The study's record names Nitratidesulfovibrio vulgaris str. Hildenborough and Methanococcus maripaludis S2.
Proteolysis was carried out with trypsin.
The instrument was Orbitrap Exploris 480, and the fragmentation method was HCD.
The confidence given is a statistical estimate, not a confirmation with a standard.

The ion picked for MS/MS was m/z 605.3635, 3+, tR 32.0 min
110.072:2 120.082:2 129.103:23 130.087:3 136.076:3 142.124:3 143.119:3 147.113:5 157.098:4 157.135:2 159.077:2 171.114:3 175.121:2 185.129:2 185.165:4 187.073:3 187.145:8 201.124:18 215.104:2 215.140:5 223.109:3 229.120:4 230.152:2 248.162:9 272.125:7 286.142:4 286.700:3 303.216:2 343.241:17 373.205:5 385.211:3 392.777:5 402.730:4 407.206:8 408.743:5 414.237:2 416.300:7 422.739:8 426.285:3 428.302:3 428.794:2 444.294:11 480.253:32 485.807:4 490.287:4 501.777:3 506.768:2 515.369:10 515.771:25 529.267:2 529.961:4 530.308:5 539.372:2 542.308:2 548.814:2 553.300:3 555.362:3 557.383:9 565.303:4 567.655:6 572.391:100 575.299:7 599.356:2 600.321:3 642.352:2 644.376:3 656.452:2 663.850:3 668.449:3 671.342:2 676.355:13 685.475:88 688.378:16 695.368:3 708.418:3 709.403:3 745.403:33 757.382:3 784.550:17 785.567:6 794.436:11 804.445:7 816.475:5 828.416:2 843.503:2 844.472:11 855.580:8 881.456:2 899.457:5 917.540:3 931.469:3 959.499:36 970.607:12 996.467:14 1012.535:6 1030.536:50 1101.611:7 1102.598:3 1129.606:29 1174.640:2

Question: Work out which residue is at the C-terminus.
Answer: K = lysine.

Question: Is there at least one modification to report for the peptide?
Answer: The answer is no.

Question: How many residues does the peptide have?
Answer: 17 amino acid residues.

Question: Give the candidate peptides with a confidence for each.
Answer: SYRPALGVDAVIGVLRK
Certainty: 99%

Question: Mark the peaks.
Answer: 147.11: y1 +K; 303.22: y2 +R; 416.30: y3 +L; 515.37: y4 +V; 572.39: y5 +G; 286.70: y5++; 685.48: y6 +I; 343.24: y6++; 784.55: y7 +V; 392.78: y7++; 855.58: y8 +A; 970.61: y9 +D; 485.81: y9++; 407.21: b3 +SYR; 575.30: b5 +PA; 688.38: b6 +L; 745.40: b7 +G; 373.21: b7++; 844.47: b8 +V; 422.74: b8++; 959.50: b9 +D; 480.25: b9++; 1030.54: b10 +A; 515.77: b10++; 1129.61: b11 +V; 565.30: b11++; 129.10: y1-H2O; 130.09: y1-NH3; 555.36: y5-NH3; 668.45: y6-NH3; 506.77: b10-H2O++; 223.11: a2; 816.48: a8; 1101.61: a11; 599.36: precursor-H2O+++; 143.12: int LG-CO; 157.10: int GV; 157.14: int AL-CO; 159.08: int DA-CO; 171.11: int LG; 185.13: int AL; 187.07: int DA; 215.10: int VD; 272.13: int GVD; 385.21: int LGVD; 426.29: int GVLR; 553.30: int PALGVD; 136.08: imm(Y)
Likely interfering peptide: DLGDKLDAALKADIETK, charge 3, m/z 606.00; its peaks: 229.12: b2; 248.16: y2; 286.14: b3; 490.29: y4; 529.27: b5; 642.35: b6; 676.36: y6; 804.45: y7; 828.42: b8; 899.46: b9; 917.54: y8; 1012.54: b10; 1174.64: y11